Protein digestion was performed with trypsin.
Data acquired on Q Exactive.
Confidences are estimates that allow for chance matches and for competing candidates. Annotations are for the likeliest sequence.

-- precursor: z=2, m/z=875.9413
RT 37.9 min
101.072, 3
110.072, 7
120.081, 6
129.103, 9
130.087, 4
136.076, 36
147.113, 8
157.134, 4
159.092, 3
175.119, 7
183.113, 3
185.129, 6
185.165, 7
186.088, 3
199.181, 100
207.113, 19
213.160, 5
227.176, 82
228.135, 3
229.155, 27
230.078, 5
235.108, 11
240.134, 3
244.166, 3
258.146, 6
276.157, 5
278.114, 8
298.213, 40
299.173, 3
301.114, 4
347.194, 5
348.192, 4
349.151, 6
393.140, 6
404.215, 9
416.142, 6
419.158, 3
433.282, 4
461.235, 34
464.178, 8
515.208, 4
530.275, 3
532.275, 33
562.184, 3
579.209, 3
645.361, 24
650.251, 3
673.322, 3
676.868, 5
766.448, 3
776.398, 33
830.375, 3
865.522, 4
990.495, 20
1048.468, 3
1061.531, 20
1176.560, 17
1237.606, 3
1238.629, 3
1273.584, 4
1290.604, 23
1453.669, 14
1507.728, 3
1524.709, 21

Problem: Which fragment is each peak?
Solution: 199.181 a2 | 227.176 b2 | 298.213 b3 | 136.076 Y immonium | 461.235 y5 | 532.275 y6 | 776.398 y8 | 645.361 y7 | 1290.604 y13 | 1524.709 y15 | 1061.531 y11 | 990.495 y10 | 207.113 int AY-28 | 1176.560 y12 | 1453.669 y14 | 235.108 int AY | 129.103 y1-18 | 404.215 y4 | 147.113 y1 | 278.114 int YN | 464.178 int AYND | 349.151 int AYN | 416.142 int NDAD | 185.129 int IA | 258.146 y2-18 | 393.140 int YND | 230.078 int ND | 347.194 y3 | 276.157 y2 | 301.114 int NDA | 1273.584 y13-17 | 157.134 int IA-28 | 348.192 int IAY | 130.087 y1-17 | 299.173 int LAGG | 186.088 int AGG | 673.322 b6-17

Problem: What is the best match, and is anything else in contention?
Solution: IIAYNDADVMLAGGAEK (99%)